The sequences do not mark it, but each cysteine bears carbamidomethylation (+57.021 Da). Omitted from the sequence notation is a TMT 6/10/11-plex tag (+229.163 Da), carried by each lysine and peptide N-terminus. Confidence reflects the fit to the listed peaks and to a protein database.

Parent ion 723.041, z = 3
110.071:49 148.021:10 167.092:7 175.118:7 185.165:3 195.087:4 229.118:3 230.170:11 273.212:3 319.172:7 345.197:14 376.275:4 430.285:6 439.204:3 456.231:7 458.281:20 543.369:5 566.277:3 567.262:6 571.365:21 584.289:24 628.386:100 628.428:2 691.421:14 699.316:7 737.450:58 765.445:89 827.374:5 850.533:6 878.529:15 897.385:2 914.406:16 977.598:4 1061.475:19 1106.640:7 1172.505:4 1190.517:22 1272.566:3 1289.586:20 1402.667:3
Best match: DLIGHIVEFSQDQHGSR
Match probability: 0.99
Molecular formula: C91[13C]4H148N27[15N]O30
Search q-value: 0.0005
From protein: Pumilio homolog 2 (Pum2, Q80U58)
Position in protein: 726-742
Species: Mus musculus
Observed mass: 2166.101 Da
Peaks accounted for: 175.12 y1, 319.17 y3, 456.23 y4, 584.29 y5, 699.32 y6, 827.37 y7, 914.41 y8, 1061.48 y9, 1190.52 y10, 1289.59 y11, 1402.67 y12, 345.20 b1, 458.28 b2, 571.37 b3, 628.39 b4, 765.45 b5, 878.53 b6, 977.60 b7, 1106.64 b8, 439.20 y4-NH3, 566.28 y5-H2O, 567.26 y5-NH3, 897.39 y8-NH3, 1172.51 y10-H2O, 1272.57 y11-NH3, 430.29 a2, 543.37 a3, 737.45 a5, 850.53 a6, 167.09 int. GH-CO, 195.09 int. GH, 229.12 int. VE, 110.07 immonium H, 230.17 tag ion

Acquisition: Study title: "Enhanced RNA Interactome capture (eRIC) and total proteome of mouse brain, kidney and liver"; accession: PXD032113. Species sampled: Mus musculus. Sample conditions: strain: C57BL/6J; genotype: wild type. Peptides were produced with trypsin as the protease. Instrument used: Orbitrap Fusion Lumos.